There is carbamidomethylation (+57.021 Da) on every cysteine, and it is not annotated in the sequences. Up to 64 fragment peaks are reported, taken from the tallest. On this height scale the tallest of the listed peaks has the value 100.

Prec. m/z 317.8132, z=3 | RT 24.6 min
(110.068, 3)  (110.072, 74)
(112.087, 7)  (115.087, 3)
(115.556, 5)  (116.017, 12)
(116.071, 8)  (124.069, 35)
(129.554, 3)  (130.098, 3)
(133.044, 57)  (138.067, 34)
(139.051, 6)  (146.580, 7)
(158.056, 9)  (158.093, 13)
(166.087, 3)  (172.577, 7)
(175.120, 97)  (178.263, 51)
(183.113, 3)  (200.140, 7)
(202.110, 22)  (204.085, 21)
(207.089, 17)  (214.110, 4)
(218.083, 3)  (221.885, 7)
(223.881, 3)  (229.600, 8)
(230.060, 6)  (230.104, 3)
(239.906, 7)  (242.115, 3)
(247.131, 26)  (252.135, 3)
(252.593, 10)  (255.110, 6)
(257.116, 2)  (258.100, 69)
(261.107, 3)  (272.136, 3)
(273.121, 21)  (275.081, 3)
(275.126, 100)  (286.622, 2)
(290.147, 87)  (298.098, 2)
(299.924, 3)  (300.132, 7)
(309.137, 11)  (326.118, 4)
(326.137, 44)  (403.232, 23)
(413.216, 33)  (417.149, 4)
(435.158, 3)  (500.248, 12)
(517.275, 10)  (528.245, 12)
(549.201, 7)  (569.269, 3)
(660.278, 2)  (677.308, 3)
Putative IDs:
- HHCNIDR | 98%
Modifications: only the fixed ones
Elemental formula: C37H58N16O12S
Calculated mass: 950.4141 Da
Precursor mass error: +3.9 ppm
Matched intensity: 56%
Backbone bonds with an ion: 5 of 6
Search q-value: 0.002
Source protein: Monophenol monooxygenase protein (RHE_PD00076, Q8KIL0)
Location: 347-353
Observed mass: 950.418 Da
Peak identities: 110.072 is imm H, 112.087 is imm R-NH3, 133.044 is imm C(cam), 138.067 is b2(2+), 158.093 is y1-NH3, 175.120 is y1, 218.083 is b3(2+), 247.131 is a2, 257.116 is b2-H2O, 272.136 is y2-H2O, 273.121 is y2-NH3, 275.081 is int CN, 275.126 is b2, 290.147 is y2, 298.098 is int HC, 403.232 is y3, 417.149 is b3-H2O, 435.158 is b3, 500.248 is y4-NH3, 517.275 is y4, 549.201 is b4, 660.278 is y5-NH3, 677.308 is y5

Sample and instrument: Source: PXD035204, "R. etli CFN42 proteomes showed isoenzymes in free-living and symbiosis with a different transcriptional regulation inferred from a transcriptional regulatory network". Organism: Rhizobium etli CFN 42. Sample conditions: strain: CFN42; material: bacteroids from root nodules; setting: symbiosis with Phaseolus vulgaris; time: 18 days post-inoculation. Protease used: trypsin. Fragmentation was carried out by HCD, with LTQ as the instrument.